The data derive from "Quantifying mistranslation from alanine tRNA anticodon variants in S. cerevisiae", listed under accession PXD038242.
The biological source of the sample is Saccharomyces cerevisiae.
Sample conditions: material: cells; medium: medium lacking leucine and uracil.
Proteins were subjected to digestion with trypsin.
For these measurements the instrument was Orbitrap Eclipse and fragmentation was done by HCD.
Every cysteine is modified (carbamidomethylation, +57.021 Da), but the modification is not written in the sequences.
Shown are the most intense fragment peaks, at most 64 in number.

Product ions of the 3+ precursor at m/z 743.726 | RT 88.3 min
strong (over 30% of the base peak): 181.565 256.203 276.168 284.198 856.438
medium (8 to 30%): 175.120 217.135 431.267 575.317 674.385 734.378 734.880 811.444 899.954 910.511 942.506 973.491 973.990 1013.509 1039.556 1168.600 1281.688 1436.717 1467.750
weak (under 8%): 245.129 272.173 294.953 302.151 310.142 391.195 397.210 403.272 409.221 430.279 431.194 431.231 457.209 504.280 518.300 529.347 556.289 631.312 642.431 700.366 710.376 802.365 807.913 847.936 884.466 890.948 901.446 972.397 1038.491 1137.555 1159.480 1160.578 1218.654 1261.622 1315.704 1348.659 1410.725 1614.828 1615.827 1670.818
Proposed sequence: K(+42.01)LFSPFGELEEVHVALDTR
Reliability: 99%
Competing matches: none found
Precursor neutral mass: 2228.156 Da
Matched peaks: a2 = 256.20; y2 = 276.17; y15^2 = 856.44; b2 = 284.20; y7 = 811.44; y16^2 = 899.95; y5 = 575.32; b3 = 431.27; y10 = 1168.60; y9 = 1039.56; y6 = 674.39; y11 = 1281.69; y13 = 1467.75; y8 = 910.51; y17^2 isotope = 973.99; y13^2 isotope = 734.88; int(PF-CO) = 217.14; y1 = 175.12; y13^2 = 734.38; y17^2 = 973.49; y14^2 = 807.91; int(PFGE) = 431.19; y3 = 391.20; y14 isotope = 1615.83; b4 = 518.30; y4 = 504.28; y14 = 1614.83; y16-H2O^2 = 890.95; int(PFG) = 302.15; y12 = 1410.73; a3 = 403.27; int(PF) = 245.13